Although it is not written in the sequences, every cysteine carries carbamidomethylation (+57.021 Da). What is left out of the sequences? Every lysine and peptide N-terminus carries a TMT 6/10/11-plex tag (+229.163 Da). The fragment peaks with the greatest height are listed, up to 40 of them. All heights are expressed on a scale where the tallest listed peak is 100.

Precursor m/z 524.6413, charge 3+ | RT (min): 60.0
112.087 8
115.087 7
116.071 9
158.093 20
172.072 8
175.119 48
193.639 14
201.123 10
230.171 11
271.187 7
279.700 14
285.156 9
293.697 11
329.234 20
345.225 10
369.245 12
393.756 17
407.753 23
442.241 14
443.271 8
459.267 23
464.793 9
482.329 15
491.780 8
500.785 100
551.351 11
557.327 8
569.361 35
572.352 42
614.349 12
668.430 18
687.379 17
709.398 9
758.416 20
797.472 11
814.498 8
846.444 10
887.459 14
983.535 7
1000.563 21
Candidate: RLSVEADINGLR (confidence 99%)
Mods: only the fixed ones | Formula: C64[13C]4H119N20[15N]O21 | Precursor mass error: +1.7 ppm | Explained intensity: 82% | Bond coverage: 9 of 11 | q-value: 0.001 | Protein's organism: Homo sapiens | Order not shown by the fragments: L2-S3, G10-L11
Peaks accounted for:
112.087 8 imm R-NH3
115.087 7 ?
116.071 9 ?
158.093 20 y1-NH3
172.072 8 int NG
175.119 48 y1
193.639 14 b1 2+
201.123 10 int LS
230.171 11 whole tag
271.187 7 ?
279.700 14 ?
285.156 9 int ING
293.697 11 b3 2+
329.234 20 ?
345.225 10 y3
369.245 12 ?
393.756 17 ?
407.753 23 b5 2+
442.241 14 y4-NH3
443.271 8 b6 2+
459.267 23 y4
464.793 9 ?
482.329 15 b2-NH3
491.780 8 b7-H2O 2+
500.785 100 b7 2+
551.351 11 ?
557.327 8 b8 2+
569.361 35 b3-NH3
572.352 42 y5
614.349 12 b9 2+
668.430 18 b4-NH3
687.379 17 y6
709.398 9 ?
758.416 20 y7
797.472 11 b5-NH3
814.498 8 b5
846.444 10 ?
887.459 14 y8
983.535 7 b7-NH3
1000.563 21 b7

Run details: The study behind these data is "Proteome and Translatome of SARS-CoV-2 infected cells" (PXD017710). The sample material stems from Homo sapiens. Sample details: run type: fraction series; material: cells; fraction: 4. Enzymatic digestion was performed using trypsin. Setup: Q Exactive HF, HCD.